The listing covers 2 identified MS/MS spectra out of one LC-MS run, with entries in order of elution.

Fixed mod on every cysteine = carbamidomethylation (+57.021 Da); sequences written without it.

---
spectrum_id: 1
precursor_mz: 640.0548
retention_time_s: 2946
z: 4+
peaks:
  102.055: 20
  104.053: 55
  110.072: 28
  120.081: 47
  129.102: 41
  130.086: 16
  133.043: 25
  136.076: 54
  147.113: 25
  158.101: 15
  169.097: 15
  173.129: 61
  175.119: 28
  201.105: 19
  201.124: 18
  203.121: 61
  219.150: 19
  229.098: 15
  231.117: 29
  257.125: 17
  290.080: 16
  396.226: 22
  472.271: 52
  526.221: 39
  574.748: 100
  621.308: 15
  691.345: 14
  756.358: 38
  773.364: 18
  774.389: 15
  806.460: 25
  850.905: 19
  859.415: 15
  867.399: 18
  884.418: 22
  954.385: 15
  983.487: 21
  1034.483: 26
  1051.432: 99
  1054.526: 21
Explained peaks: Imm-E (102.055) | Imm-M (104.053) | Imm-H (110.072) | y1-H2O (129.102) | y1-NH3 (130.086) | Imm-C(cam) (133.043) | y1 (147.113) | a2 (203.121) | b2 (231.117) | internal-AAN (257.125) | y14^2 (691.345) | y7 (756.358) | b8 (773.364) | y8-NH3 (867.399) | y8 (884.418) | y9 (983.487) | y10 (1054.526)
Sequences that fit: {"MVAAATNNLCEAANAAVQGHASQEK with an M+1 precursor": 0.90}
Species: Homo sapiens

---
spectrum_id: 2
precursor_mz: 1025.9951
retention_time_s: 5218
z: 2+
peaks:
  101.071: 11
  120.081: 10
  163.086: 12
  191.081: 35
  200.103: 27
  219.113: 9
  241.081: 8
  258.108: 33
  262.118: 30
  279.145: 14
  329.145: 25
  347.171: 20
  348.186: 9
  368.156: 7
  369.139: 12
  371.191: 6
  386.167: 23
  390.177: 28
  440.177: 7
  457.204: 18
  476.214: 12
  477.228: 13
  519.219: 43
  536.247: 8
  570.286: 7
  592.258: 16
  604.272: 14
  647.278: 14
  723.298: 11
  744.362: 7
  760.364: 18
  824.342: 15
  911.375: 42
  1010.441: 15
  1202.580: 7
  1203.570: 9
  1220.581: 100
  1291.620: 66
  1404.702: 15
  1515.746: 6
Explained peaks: Imm-Q (101.071) | Imm-F (120.081) | a1 (163.086) | b1 (191.081) | internal-AQ (200.103) | internal-QE (258.108) | b2 (262.118) | internal-AQE (329.145) | y3 (348.186) | internal-QEQ-H2O (368.156) | internal-EQI (371.191) | internal-QEQ (386.167) | b3 (390.177) | internal-AQEQ (457.204) | y4 (477.228) | b4 (519.219) | y5 (592.258) | b5 (647.278) | y6 (723.298) | b6 (760.364) | y7 (824.342) | y8 (911.375) | y9 (1010.441) | y11-H2O (1202.580) | y11 (1220.581) | y12 (1291.620) | y13 (1404.702) | y14-NH3 (1515.746)
Sequences that fit: {"(+43.01)-FAQEQIAPLVSTMDENSK": 0.99}
Species: Homo sapiens

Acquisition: Taxon: Homo sapiens. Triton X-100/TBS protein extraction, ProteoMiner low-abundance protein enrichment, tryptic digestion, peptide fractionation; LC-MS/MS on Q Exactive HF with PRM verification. enzyme=trypsin. Fragmentation was done with HCD.